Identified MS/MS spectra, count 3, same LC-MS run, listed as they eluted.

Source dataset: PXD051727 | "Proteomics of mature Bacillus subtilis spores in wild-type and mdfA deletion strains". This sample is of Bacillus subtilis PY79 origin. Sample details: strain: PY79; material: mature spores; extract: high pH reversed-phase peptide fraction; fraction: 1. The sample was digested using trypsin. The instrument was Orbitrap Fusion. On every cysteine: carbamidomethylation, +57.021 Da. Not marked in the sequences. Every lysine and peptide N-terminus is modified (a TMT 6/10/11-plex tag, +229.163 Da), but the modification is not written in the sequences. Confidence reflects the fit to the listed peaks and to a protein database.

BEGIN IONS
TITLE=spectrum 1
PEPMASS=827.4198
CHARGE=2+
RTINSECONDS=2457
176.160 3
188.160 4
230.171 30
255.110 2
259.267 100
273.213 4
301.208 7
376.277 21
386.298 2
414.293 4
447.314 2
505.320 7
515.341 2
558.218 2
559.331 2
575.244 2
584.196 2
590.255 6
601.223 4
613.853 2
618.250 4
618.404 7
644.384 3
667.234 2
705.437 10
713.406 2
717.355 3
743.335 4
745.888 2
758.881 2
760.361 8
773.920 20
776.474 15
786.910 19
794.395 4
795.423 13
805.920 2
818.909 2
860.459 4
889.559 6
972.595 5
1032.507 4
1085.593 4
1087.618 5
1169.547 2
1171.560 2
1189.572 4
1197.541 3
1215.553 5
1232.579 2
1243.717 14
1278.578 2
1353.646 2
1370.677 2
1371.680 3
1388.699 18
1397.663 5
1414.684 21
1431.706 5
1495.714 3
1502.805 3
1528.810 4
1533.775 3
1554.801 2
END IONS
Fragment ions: intact tag = 230.171; a1 = 273.213; b1 = 301.208; y1 = 376.277; a2 = 386.298; b2 = 414.293; b3 = 515.341; b4 = 644.384; y5 = 794.395; parent-NH3^2+ = 818.909; b6 = 860.459; b8 = 1032.507; b10 = 1278.578; y10 = 1353.646
Putative peptide: ALTETDGDMDK, probability 90%
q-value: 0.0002
Organism: Bacillus subtilis

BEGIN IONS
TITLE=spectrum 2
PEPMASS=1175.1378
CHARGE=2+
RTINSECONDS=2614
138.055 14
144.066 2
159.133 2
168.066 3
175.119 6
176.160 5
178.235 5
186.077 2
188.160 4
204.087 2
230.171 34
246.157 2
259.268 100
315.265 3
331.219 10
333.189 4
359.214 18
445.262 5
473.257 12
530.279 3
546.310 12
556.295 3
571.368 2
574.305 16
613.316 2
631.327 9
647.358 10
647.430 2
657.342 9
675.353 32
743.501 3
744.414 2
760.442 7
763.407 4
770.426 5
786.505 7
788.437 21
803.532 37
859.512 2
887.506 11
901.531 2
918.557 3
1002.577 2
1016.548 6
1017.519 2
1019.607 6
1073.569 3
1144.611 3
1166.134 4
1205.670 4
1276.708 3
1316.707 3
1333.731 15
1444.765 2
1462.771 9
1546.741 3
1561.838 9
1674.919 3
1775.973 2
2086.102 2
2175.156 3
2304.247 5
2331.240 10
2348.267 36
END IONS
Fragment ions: y1 = 175.119; intact tag = 230.171; y2 = 246.157; a1 = 331.219; y3 = 333.189; b1 = 359.214; a2 = 445.262; b2 = 473.257; a3 = 546.310; b3-H2O = 556.295; b3 = 574.305; a4 = 647.358; b4-H2O = 657.342; b4 = 675.353; a5 = 760.442; b5-H2O = 770.426; y5-NH3 = 786.505; b5 = 788.437; y5 = 803.532; a6 = 859.512; b6 = 887.506; y6-NH3 = 901.531; y6 = 918.557; y7-NH3 = 1002.577; b7 = 1016.548; y7 = 1019.607; b8 = 1073.569; b9 = 1144.611; parent-H2O^2+ = 1166.134; y9 = 1205.670; y10 = 1276.708; y11-NH3 = 1316.707; y11 = 1333.731; y12-H2O = 1444.765; y12 = 1462.771; b13 = 1546.741; y13 = 1561.838; y14 = 1674.919; y15 = 1775.973; b16-H2O = 2086.102; b17 = 2175.156
Putative peptide: ENTTIVEGAGETDKISAR, probability 99%
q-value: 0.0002
Organism: Bacillus subtilis

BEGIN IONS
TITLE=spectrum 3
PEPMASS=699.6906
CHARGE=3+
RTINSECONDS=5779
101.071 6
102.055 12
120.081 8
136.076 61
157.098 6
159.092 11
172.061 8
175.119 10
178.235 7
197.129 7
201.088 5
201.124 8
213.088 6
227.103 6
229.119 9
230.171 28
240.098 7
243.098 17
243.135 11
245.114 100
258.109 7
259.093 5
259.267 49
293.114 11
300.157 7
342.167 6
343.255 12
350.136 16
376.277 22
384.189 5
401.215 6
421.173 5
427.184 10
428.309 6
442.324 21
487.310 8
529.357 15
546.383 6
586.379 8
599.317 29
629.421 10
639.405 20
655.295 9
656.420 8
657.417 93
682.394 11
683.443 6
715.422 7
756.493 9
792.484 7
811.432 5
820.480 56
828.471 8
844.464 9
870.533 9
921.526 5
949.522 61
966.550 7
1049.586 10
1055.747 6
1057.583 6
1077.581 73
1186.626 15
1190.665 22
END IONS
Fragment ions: immonium Q = 101.071; immonium E = 102.055; immonium Y = 136.076; int. AE = 201.088; int. DL-CO = 201.124; y2-H2O = 227.103; int. DL = 229.119; intact tag = 230.171; int. EQ-H2O = 240.098; y2 = 245.114; int. EQ = 258.109; int. YE = 293.114; int. ADL = 300.157; b1 = 343.255; int. YAD = 350.136; int. QYE = 421.173; y4-H2O = 427.184; b2 = 442.324; b3 = 529.357; a4 = 629.421; b4-H2O = 639.405; y6-H2O = 655.295; b4 = 657.417; a5 = 792.484; b5 = 820.480; a6 = 921.526; b6 = 949.522; a7 = 1049.586; b7 = 1077.581; b8 = 1190.665
Putative peptide: IVSQYEQIYADLAEPE, probability 99%
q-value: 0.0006
Organism: Bacillus subtilis